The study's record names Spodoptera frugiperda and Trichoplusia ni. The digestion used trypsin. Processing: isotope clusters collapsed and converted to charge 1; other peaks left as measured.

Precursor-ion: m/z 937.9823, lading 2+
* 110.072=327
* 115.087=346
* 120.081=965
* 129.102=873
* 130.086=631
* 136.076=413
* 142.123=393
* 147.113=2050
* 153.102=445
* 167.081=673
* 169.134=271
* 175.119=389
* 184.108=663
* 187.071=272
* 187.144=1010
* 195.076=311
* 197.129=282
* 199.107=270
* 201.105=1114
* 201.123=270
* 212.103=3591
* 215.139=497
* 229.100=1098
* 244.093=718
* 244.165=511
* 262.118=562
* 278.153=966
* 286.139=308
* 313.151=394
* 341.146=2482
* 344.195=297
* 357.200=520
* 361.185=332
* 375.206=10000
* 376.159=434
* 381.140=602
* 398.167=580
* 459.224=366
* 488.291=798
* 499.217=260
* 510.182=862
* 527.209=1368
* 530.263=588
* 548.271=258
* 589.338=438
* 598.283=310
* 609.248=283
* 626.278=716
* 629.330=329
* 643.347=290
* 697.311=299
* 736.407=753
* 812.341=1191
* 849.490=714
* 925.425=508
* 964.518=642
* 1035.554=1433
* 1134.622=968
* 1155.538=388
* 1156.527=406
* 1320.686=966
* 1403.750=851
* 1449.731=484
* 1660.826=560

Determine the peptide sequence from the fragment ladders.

The precursor is at m/z 937.9823, its charge is 2+, and its neutral mass is 1873.950 Da.

The y series is read from the C-terminus and starts from water plus a proton (19.018):
y1 147.113: +128.095 = K
y2 278.153: +131.040 = M
y3 375.206: +97.053 = P
y4 488.291: +113.085 = L/I
y5 589.338: +101.047 = T
y6 736.407: +147.069 = F
y7 849.490: +113.083 = L/I
y8 964.518: +115.028 = D
y9 1035.554: +71.036 = A
y10 1134.622: +99.068 = V
y(n) 1320.686: +186.064 = maybe W, or A + D, or E + G; order not shown
y(n) 1449.731: +129.045 = E
y(n) 1660.826: +211.095 = maybe N + P; order not shown
Gap between the last y ion and the whole peptide (MH+): 214.13 = maybe L/I + T; order not shown

Combined: <214.13><211.095>E<186.064>VADLFTLPMK. These steps give only the mass of each gap. L is written for L/I.

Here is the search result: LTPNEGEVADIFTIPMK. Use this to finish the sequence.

- LT: calculated 214.132, observed 214.13
- PN: calculated 211.096, observed 211.095
- GE: calculated 186.064, observed 186.064
The peptide's calculated mass is 1873.950 Da.

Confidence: 0.99
Explained peaks: 375.206: y3, 212.103: internal PN, 341.146: internal PNE, 147.113: y1, 1035.554: y9, 527.209: internal PNEGE, 201.105: internal PM-CO, 229.100: internal PM, 187.144: a2, 1134.622: y10, 278.153: y2, 1320.686: y12, 120.081: immonium F, 129.102: y1-H2O, 488.291: y4, 736.407: y6, 244.093: internal NE, 626.278: internal PNEGEV, 849.490: y7, 184.108: internal PN-CO, 964.518: y8, 130.086: y1-NH3, 398.167: internal PNEG, 1660.826: y15, 215.139: b2, 1449.731: y13, 589.338: y5, 313.151: internal TPN, 286.139: internal GEV, 197.129: b2-H2O, 187.071: internal EG, 199.107: internal TP